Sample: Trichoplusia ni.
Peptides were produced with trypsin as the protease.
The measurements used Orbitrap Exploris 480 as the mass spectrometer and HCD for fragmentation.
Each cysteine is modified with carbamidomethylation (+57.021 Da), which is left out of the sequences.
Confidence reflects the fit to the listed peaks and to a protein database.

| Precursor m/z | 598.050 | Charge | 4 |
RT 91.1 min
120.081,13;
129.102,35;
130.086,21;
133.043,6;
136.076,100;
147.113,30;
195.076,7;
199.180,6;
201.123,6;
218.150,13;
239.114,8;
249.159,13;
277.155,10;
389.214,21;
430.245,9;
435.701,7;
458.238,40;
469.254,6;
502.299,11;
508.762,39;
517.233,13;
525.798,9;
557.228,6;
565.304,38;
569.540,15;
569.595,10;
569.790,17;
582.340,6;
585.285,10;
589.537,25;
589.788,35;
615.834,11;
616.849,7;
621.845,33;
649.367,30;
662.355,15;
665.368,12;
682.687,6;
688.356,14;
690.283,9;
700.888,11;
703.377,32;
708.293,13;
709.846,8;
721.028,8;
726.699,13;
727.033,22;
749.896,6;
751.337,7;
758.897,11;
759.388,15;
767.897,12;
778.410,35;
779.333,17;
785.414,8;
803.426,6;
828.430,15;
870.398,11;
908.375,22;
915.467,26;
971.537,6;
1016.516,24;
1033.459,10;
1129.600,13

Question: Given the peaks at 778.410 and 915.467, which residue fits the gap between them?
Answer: The peaks are 137.057 apart, matching histidine (H) with residue mass 137.059.

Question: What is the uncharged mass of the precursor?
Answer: Neutral mass: 2388.171 Da; formula: (m/z − 1.00728) × 4.

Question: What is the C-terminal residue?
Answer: Lysine [K].

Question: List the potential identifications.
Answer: NPDERATAEYLLTHEFIGNAK (0.99)

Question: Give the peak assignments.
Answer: 136.076 is Imm-Y | 458.238 is y8++ | 508.762 is y9++ | 565.304 is y10++ | 129.102 is y1-H2O | 778.410 is y7 | 621.845 is y11++ | 703.377 is y12++ | 147.113 is y1 | 649.367 is y6 | 915.467 is y8 | 1016.516 is y9 | 727.033 is y19+++ isotope | 130.086 is y1-NH3 | 389.214 is y4 | 569.790 is y20++++ isotope | 569.540 is y20++++ | 759.388 is y13-NH3++ | 688.356 is y18+++ | 249.159 is internal YL-CO | 120.081 is Imm-F | 726.699 is y19+++ | 218.150 is y2 | 1129.600 is y10 | 767.897 is y13++ | 502.299 is y5 | 758.897 is y13-H2O++ | 277.155 is internal YL | 239.114 is internal TH | 195.076 is b2-NH3 | 469.254 is y12+++ | 201.123 is y2-NH3